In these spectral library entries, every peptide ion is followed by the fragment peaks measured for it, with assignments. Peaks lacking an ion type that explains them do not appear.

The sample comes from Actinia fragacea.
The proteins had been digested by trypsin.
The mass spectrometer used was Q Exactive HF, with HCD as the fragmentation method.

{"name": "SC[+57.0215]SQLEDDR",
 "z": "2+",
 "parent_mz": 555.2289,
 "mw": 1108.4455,
 "mz_values": [101.071,133.042,175.118,198.086,216.097,220.074,230.058,248.069,290.145,317.089,335.100,405.171,422.693,463.158,511.710,516.201,534.212,647.296,757.337,758.327,775.353,844.374,862.386],
 "intensity_values": [4.09,2.67,21.33,2.98,9.93,17.94,2.42,36.55,34.08,2.55,4.39,12.30,2.81,2.48,3.94,3.26,25.51,37.92,2.71,12.77,17.20,4.03,100.00],
 "annotation": ["imm(Q)","imm(C(cam))","y1","internal-SQ-H2O","internal-SQ","a2","b2-H2O","b2","y2","b3-H2O","b3","y3","y7-H2O²⁺","b4","y8²⁺","y4-H2O","y4","y5","y6-H2O","y6-NH3","y6","y7-H2O","y7"]}
ID confidence: 99%